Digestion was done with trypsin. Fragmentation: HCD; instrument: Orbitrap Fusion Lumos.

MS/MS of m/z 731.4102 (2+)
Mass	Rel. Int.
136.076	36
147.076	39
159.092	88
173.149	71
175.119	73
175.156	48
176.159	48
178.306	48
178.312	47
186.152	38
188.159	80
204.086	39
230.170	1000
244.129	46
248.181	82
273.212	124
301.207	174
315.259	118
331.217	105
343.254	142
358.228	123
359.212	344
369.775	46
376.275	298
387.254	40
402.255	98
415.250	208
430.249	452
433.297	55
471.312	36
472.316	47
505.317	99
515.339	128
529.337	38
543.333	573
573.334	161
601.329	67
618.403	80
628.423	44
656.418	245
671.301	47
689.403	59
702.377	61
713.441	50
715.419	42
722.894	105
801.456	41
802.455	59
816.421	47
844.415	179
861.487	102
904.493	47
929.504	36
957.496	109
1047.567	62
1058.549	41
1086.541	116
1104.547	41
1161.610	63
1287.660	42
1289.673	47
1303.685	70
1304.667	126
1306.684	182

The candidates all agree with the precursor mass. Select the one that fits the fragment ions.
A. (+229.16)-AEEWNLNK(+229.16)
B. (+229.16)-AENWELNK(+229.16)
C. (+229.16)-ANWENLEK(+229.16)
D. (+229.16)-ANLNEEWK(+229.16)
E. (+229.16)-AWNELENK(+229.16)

(+229.16)-ANWENLEK(+229.16), listed as C.

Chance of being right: 99%
Peaks accounted for: 230.170 = tag ion; 376.275 = y1; 415.250 = b2; 844.415 = b5; 301.207 = b1; 573.334 = a3; 273.212 = a1; 1086.541 = b7; 957.496 = b6; 722.894 = precursor-NH3 2+; 861.487 = y5; 505.317 = y2; 159.092 = imm(W); 618.403 = y3; 601.329 = b3; 1161.610 = y7; 1047.567 = y6; 816.421 = a5; 715.419 = y4-NH3; 1058.549 = a7; 387.254 = a2; 929.504 = a6